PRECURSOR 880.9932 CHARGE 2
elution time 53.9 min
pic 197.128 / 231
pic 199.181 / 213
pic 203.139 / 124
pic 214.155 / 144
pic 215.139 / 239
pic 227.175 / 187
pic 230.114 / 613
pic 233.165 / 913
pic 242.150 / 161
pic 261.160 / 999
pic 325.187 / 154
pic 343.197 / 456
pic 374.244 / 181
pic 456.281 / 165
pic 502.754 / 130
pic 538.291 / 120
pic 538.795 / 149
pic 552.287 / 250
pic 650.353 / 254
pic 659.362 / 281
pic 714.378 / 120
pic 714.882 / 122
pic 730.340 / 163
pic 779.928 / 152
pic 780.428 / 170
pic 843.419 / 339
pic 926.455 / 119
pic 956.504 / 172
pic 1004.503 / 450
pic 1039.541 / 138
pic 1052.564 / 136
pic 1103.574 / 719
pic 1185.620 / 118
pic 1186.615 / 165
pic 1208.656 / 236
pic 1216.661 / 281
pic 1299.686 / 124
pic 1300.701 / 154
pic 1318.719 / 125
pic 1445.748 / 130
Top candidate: LFLSGKDDQVLTQLIA
ID confidence: near certain
Alternatives: none
Elemental formula: C80H133N19O25; Theoretical neutral mass: 1759.9720 Da; Precursor mass error: -0.1 ppm; Share of listed intensity explained: 80%; Backbone bonds with an ion: 9 of 15; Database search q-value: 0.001; Stretches of unproven order: L1-F2, G5-Q9, I15-A16
Fragment ions: int LT-H2O = 197.128, int LI-CO = 199.181, y2 = 203.139, int QL-CO = 214.155, int LT = 215.139, int LI = 227.175, int TQ = 230.114, a2 = 233.165, int QL = 242.150, b2 = 261.160, int LTQ-H2O = 325.187, int LTQ = 343.197, b3 = 374.244, int LTQL = 456.281, b9++ = 502.754, b10++ = 552.287, b12-H2O++ = 650.353, b12++ = 659.362, b13-H2O++ = 714.378, b13-NH3++ = 714.882, b14++ = 779.928, b14++ isotope = 780.428, b9 = 1004.503, b10 = 1103.574, b11 = 1216.661, b12-H2O = 1299.686, y12 = 1300.701, b13 = 1445.748

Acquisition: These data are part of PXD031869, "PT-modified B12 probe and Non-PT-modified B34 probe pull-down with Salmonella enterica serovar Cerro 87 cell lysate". Source species: Salmonella enterica subsp. enterica serovar Cerro. Proteolytic enzyme: trypsin. Spectra from Q Exactive.